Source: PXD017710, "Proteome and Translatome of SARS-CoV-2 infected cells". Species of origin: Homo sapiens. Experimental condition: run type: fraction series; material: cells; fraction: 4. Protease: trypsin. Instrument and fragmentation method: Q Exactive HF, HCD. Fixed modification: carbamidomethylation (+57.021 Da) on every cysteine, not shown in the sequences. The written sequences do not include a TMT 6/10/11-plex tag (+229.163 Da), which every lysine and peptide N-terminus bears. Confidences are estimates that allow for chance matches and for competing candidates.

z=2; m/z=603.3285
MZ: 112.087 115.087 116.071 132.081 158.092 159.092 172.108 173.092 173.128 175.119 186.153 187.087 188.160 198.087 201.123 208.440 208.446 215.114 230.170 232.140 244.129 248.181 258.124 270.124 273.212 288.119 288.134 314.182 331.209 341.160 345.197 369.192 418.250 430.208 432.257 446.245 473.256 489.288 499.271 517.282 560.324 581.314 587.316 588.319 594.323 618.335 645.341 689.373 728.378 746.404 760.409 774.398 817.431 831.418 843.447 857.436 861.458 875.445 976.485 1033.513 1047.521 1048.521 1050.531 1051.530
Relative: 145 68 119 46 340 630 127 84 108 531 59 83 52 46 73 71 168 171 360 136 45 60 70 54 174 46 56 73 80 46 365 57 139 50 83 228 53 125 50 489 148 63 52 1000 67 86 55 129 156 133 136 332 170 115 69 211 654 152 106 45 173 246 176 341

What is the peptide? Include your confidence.
DTAAWTVGR
How sure: very high

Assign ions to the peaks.
175.119 y1, 232.140 y2, 331.209 y3, 432.257 y4, 618.335 y5, 689.373 y6, 760.409 y7, 861.458 y8, 345.197 b1, 446.245 b2, 517.282 b3, 588.319 b4, 774.398 b5, 875.445 b6, 158.092 y1-NH3, 215.114 y2-NH3, 314.182 y3-NH3, 843.447 y8-H2O, 499.271 b3-H2O, 857.436 b6-H2O, 418.250 a2, 489.288 a3, 560.324 a4, 746.404 a5, 594.323 precursor-H2O++, 173.092 internal TA, 173.128 internal TV-CO, 201.123 internal TV, 244.129 internal TAA, 258.124 internal AW, 270.124 internal WT-H2O, 288.134 internal WT, 430.208 internal TAAW, 112.087 imm R-NH3, 159.092 imm W, 230.170 cleaved tag

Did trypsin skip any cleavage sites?
No.

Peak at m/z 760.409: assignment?
That's y7 at m/z 760.409, in other words the last 7 residues (AAWTVGR), charge 1+.

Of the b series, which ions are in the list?
b1, b2, b3, b4, b5 and b6.